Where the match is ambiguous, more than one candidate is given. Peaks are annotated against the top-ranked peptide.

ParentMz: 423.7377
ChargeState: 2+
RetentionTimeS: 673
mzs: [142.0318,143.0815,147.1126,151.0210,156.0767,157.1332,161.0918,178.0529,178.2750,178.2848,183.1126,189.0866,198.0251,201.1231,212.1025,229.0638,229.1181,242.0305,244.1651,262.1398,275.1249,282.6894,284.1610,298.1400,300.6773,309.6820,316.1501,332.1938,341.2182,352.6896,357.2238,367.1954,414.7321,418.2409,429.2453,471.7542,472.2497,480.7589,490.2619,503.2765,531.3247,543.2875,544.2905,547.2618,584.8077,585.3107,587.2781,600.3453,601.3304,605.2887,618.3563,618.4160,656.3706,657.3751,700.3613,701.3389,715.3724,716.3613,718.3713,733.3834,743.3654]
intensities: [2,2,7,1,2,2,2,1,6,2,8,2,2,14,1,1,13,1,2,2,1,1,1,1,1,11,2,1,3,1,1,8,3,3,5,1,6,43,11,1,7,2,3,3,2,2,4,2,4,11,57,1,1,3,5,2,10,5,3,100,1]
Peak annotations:
ion	m/z
y1	147.1126
y2	262.1398
y3	418.2409
y4	531.3247
y5	618.3563
y5++	309.6820
y6	733.3834
y6++	367.1954
b2	229.1181
b3	316.1501
b6	700.3613
y5-H2O	600.3453
y5-NH3	601.3304
y5-H2O++	300.6773
y6-H2O	715.3724
y6-NH3	716.3613
b3-H2O	298.1400
a2	201.1231
precursor-H2O++	414.7321
int SLR	357.2238
int DSLR	472.2497
Best hit: IDSLRDK (99%)
Formula: C35H63N11O13
Monoisotopic mass: 845.4607 Da
Error: +0.2 ppm
Backbone bonds with an ion: 6 of 6
Residues whose order the peaks leave open: none

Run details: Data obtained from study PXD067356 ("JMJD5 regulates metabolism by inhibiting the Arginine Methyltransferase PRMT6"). The study's record names Homo sapiens and Mus musculus. Conditions of this sample: genotype: JMJD5 catalytically dead mutant. Digestion enzyme: trypsin. Fragmentation: HCD; instrument: Orbitrap Fusion Lumos.